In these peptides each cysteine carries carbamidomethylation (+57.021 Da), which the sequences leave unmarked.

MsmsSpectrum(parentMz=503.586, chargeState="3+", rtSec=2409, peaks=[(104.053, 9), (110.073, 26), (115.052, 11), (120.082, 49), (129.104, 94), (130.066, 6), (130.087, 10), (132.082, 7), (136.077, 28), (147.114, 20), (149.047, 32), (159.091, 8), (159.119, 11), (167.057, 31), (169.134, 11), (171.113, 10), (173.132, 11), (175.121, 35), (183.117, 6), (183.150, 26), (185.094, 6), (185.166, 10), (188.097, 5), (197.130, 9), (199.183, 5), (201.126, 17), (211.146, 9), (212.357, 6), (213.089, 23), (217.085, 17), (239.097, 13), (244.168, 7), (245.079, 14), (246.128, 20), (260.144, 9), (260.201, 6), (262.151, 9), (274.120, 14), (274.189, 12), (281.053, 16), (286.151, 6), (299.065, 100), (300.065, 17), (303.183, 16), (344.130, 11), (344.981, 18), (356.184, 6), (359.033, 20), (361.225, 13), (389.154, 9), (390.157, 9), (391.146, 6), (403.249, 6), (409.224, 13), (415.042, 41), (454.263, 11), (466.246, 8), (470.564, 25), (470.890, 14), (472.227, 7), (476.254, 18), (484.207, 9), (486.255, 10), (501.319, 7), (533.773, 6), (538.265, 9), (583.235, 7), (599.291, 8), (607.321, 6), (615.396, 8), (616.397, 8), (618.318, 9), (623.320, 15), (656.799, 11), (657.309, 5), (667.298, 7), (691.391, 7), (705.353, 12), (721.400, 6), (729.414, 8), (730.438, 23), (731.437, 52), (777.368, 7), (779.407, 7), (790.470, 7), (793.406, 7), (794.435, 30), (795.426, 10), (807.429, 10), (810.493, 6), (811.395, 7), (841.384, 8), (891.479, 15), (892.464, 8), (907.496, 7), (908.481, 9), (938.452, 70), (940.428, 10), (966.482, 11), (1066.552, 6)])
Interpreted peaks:
y1: 175.121
y2: 262.151
y3: 361.225
y4: 476.254
y5: 623.320
y7: 841.384
y8: 938.452
y9: 1066.552
y9 2+: 533.773
y10 2+: 599.291
y11 2+: 656.799
b2: 197.130
b5 2+: 286.151
a2: 169.134
imm(M): 104.053
imm(F): 120.082
ID: VPDMKPSMFDVSR [0.99]
Monoisotopic mass: 1507.7163 Da; Matched intensity: 19%; Bonds covered: 10 of 12; Protein's organism: Homo sapiens; Peptide ends: one end was not made by the enzyme; Order not shown by the fragments: V1-P2, S7-M8

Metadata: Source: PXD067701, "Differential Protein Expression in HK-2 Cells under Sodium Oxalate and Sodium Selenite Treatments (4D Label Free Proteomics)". The sample was sourced from Homo sapiens. Sample details: strain: HK-2; material: cells. Enzyme: trypsin. Run on Q Exactive, fragmented with HCD.